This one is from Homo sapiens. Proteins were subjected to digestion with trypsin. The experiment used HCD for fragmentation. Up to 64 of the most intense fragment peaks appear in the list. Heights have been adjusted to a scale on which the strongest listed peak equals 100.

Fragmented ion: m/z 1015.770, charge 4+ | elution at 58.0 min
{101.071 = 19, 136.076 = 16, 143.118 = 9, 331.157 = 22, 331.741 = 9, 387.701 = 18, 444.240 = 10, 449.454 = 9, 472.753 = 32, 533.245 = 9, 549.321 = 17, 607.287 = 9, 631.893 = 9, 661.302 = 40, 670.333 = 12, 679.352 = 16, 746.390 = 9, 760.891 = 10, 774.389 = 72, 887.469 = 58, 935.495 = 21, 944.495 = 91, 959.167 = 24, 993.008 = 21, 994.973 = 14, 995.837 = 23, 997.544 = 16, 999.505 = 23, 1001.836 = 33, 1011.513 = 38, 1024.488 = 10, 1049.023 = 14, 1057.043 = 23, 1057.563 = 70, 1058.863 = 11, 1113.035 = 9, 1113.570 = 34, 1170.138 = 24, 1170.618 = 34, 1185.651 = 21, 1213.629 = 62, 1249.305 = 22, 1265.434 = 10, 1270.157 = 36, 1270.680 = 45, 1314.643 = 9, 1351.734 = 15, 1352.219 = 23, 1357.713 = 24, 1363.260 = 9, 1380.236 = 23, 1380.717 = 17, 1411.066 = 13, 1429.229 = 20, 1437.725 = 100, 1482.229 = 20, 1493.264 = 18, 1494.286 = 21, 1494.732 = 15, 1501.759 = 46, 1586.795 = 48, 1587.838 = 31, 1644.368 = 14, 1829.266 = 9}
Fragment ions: 549.321 (y10^2+); 935.495 (y17^2+); 993.008 (y18^2+ +D); 1057.043 (y19^2+ +Q); 1113.570 (y20^2+ +L); 1213.629 (y22^2+ +SL); 1270.157 (y23^2+ +L); 1380.236 (y25^2+ +GY); 1437.725 (y26^2+ +D); 1501.759 (y27^2+ +Q); 1586.795 (y29^2+ +GI); 533.245 (b4); 661.302 (b5 +Q); 331.157 (b5^2+); 774.389 (b6 +L); 387.701 (b6^2+); 887.469 (b7 +I); 444.240 (b7^2+); 944.495 (b8 +G); 472.753 (b8^2+); 1057.563 (b9 +I); 1185.651 (b10 +Q); 1357.713 (b12 +DG); 679.352 (b12^2+); 760.891 (b13^2+ +Y); 1429.229 (y26-NH3^2+); 1493.264 (y27-NH3^2+); 670.333 (b12-H2O^2+); 101.071 (imm(Q)); 136.076 (imm(Y))
Assignment: RNDFQLIGIQDGYLSLLQDSGEVREDLRLPEGDLGK with an M+1 precursor
Certainty: medium
Also possible: RNDFQLIGIQDGYLSLLQ[Deamidated]DSGEVREDLRLPEGDLGK, very low
A deamidated peptide is hard to tell from a heavier isotope of the unmodified one.